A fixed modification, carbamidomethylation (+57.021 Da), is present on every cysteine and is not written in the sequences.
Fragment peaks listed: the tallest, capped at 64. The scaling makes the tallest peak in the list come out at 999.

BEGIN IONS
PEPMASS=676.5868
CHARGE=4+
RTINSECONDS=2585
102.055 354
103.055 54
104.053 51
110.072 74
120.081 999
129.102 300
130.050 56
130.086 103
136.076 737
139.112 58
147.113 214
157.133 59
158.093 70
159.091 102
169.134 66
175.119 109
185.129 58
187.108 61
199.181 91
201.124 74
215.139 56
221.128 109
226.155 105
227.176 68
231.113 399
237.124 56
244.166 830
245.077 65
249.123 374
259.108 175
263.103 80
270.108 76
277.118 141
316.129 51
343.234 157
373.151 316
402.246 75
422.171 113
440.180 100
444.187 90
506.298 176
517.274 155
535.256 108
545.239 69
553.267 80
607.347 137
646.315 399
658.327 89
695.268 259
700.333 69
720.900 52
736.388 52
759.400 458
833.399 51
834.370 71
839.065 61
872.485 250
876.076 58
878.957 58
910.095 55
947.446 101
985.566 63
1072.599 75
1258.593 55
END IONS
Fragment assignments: 175.119 (y(1) +R) | 402.246 (y(3) +NI) | 517.274 (y(4) +D) | 646.315 (y(5) +E) | 759.400 (y(6) +L) | 872.485 (y(7) +L) | 985.566 (y(8) +L) | 1072.599 (y(9) +S) | 277.118 (b(2) +EF) | 440.180 (b(3) +Y) | 553.267 (b(4) +L) | 700.333 (b(5) +F) | 158.093 (y(1)-NH3) | 259.108 (b(2)-H2O) | 422.171 (b(3)-H2O) | 535.256 (b(4)-H2O) | 102.055 (a(1)) | 249.123 (a(2)) | 199.181 (internal LL-CO) | 201.124 (internal TV) | 227.176 (internal LL) | 245.077 (internal DE) | 263.103 (internal FD) | 120.081 (immonium F) | 136.076 (immonium Y)
Match: EFYLFPTVFDENESLLLEDNIR
Confidence in the match: almost certain
Precursor mass error: +2.4 ppm; Share of listed intensity explained: 52%; Bond coverage: 12 of 21; Taxon: Homo sapiens

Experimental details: The sample under study is from Homo sapiens. Conditions of this sample: material: blood plasma; clinical group: obesity; extract: undepleted plasma digest. Protein cleavage by trypsin. Fragmented using HCD.